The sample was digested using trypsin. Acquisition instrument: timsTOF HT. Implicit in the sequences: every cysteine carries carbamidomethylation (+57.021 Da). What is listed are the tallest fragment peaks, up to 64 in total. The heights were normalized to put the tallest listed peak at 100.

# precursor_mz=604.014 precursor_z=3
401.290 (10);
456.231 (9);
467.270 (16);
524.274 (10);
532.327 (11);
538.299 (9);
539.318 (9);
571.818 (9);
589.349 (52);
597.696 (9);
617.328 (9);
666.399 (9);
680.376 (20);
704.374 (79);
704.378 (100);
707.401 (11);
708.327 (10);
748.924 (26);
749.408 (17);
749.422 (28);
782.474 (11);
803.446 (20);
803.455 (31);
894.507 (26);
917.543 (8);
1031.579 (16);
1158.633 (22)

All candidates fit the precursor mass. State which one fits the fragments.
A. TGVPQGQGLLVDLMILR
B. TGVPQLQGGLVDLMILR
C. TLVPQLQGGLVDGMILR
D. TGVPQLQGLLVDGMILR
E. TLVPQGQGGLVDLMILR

C: TLVPQLQGGLVDGMILR.

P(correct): 0.99
Peak assignments: y3 at 401.290, y4 at 532.327, b5 at 539.318, y5 at 589.349, y6 at 704.378, y14++ at 748.924, y14++ isotope at 749.422, y7 at 803.446, b9 at 894.507, y11 at 1158.633